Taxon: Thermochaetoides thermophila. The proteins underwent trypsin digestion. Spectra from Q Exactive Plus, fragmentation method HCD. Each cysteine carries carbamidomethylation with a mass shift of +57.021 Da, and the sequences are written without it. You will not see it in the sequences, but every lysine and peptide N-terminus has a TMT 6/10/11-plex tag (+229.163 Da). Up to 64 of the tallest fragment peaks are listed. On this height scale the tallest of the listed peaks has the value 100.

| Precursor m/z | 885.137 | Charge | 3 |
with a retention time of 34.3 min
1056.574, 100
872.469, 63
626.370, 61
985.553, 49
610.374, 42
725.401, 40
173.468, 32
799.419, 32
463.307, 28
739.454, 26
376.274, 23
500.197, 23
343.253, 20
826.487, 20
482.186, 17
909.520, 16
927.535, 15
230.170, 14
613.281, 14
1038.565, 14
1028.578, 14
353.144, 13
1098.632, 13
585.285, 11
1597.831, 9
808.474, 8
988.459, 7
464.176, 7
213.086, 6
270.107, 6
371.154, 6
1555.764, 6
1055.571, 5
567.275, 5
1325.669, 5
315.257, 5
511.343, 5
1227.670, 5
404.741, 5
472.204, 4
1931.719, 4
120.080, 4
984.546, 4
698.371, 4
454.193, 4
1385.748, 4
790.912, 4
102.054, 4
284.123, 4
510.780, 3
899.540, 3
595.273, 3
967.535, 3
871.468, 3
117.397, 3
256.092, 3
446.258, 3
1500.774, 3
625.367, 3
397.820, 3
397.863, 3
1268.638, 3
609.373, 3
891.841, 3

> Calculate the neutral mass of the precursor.
2652.389 Da, calculated as (m/z − 1.00728) × 3.

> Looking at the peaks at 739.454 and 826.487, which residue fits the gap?
Gap: 87.033 | Match: serine (S) | Residue mass: 87.032

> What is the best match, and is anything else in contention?
1. LPADISTEPN[Deamidated]GTEILFDFSK | near certain, 99%

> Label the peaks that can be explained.
102.054 imm. E; 120.080 imm. F; 213.086 internal PN[Deamidated]; 230.170 cleaved tag; 270.107 internal PN[Deamidated]G; 284.123 internal PAD; 315.257 a1; 343.253 b1; 371.154 internal PN[Deamidated]GT; 376.274 y1; 463.307 y2; 500.197 internal PN[Deamidated]GTE; 511.343 b3; 585.285 internal PADIST; 610.374 y3; 613.281 internal PN[Deamidated]GTEI; 626.370 b4; 725.401 y4; 739.454 b5; 790.912 y12-NH3^2; 799.419 y12^2; 808.474 b6-H2O; 826.487 b6; 872.469 y5; 899.540 a7; 909.520 b7-H2O; 927.535 b7; 967.535 y6-H2O; 985.553 y6; 1028.578 a8; 1038.565 b8-H2O; 1056.574 b8; 1098.632 y7; 1227.670 y8; 1325.669 b11; 1385.748 y10; 1500.774 y11; 1555.764 b13; 1597.831 y12

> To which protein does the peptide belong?
Glucose-6-phosphate isomerase (CTHT_0035120, G0S6P5, Chaetomium thermophilum), residues 46 to 65.

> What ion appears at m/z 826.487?
The peak at m/z 826.487 comes from b6, that is, the first 6 residues (LPADIS), charge 1+.

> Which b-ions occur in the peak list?
b1, b3, b4, b5, b6, b7, b8, b11 and b13.